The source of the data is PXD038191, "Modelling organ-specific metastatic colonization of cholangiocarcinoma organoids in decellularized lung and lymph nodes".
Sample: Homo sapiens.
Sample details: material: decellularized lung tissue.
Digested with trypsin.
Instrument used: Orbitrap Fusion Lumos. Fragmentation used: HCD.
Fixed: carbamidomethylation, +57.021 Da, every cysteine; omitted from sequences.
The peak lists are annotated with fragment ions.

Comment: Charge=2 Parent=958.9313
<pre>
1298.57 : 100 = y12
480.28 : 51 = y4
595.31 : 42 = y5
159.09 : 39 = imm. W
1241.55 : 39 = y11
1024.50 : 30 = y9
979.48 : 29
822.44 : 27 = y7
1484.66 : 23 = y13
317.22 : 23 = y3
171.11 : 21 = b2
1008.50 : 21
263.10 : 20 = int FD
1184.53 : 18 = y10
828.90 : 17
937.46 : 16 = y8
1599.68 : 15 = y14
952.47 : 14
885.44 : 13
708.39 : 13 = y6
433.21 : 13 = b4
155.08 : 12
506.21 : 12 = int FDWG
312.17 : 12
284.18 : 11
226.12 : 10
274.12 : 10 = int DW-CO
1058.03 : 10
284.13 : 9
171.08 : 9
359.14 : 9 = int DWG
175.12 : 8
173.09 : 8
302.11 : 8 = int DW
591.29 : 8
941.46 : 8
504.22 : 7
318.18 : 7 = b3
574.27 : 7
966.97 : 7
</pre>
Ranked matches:
* GIFDWGGCSDNIDYGIK (prob. 0.99)
PTMs: only the fixed ones | Calculated monoisotopic mass: 1915.8411 Da | Precursor mass error: +3.6 ppm | Share of listed intensity explained: 71% | Bonds covered: 13 of 16 | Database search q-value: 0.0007 | Residues the ladder does not order: G1-I2, G15-K17